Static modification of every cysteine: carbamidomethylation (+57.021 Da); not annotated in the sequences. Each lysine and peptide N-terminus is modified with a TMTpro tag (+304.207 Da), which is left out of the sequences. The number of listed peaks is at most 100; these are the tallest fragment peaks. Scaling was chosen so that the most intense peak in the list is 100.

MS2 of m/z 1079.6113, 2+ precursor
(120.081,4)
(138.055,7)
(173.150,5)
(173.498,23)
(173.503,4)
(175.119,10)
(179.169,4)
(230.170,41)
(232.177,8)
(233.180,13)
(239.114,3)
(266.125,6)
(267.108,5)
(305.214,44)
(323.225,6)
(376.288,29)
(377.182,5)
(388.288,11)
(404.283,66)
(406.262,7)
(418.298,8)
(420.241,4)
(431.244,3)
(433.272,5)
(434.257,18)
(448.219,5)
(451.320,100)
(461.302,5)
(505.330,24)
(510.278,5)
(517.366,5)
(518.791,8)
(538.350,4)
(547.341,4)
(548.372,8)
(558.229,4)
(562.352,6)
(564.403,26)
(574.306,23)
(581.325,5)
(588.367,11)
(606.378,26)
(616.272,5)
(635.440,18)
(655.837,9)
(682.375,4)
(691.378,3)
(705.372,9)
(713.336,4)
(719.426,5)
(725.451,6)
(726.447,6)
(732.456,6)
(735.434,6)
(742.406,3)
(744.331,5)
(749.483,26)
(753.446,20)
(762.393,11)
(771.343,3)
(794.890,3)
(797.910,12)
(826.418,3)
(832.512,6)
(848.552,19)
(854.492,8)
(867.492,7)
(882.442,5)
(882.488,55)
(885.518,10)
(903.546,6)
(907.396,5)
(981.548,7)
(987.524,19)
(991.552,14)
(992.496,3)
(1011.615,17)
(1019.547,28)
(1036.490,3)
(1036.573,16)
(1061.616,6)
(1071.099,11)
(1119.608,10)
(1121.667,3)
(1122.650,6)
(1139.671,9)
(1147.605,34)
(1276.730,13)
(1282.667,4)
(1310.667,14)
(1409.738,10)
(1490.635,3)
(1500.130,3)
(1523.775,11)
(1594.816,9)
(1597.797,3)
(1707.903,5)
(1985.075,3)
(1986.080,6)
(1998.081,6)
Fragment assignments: F immonium 120.08, internal-EH-CO 239.11, internal-HQ 266.13, internal-EH 267.11, cleaved tag 305.21, a1 376.29, internal-YVN 377.18, b1 404.28, internal-YVNA 448.22, y1 451.32, b2 505.33, b6^2+ 510.28, internal-EHQY 558.23, y2 564.40, b7^2+ 574.31, b3-H2O 588.37, b3 606.38, y3 635.44, b8^2+ 655.84, b9^2+ 705.37, a4 725.45, y4-NH3 732.46, b4-H2O 735.43, y4 749.48, b4 753.45, b10^2+ 762.39, b11^2+ 797.91, y5 848.55, a5 854.49, b5 882.49, a6 991.55, y6 1011.62, b6 1019.55, p-NH3^2+ 1071.10, a7 1119.61, y7-NH3 1122.65, y7 1139.67, b7 1147.61, y8 1276.73, a8 1282.67, b8 1310.67, b9 1409.74, b10 1523.78, b11 1594.82, b12 1707.90
ID: VTTFEHQYVNAIK
ID confidence: near certain, 99%
PTMs: only the fixed ones; Chemical formula: C87[13C]14H158N20[15N]4O27; Theoretical neutral mass: 2157.2079 Da; Matched intensity: 67%; Backbone bonds with an ion: 12 of 12; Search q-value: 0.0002; Protein: Guanine nucleotide-binding protein subunit alpha-11 (Gna11, Q9JID2); Location: 121-133; Organism: Rattus norvegicus; Measured neutral mass: 2157.208 Da; Stretches of unproven order: none

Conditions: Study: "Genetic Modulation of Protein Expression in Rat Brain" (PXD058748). The sample originates from Rattus norvegicus. The sample: material: whole brain. Proteins were proteolysed with trypsin. Setup: Orbitrap Fusion, HCD.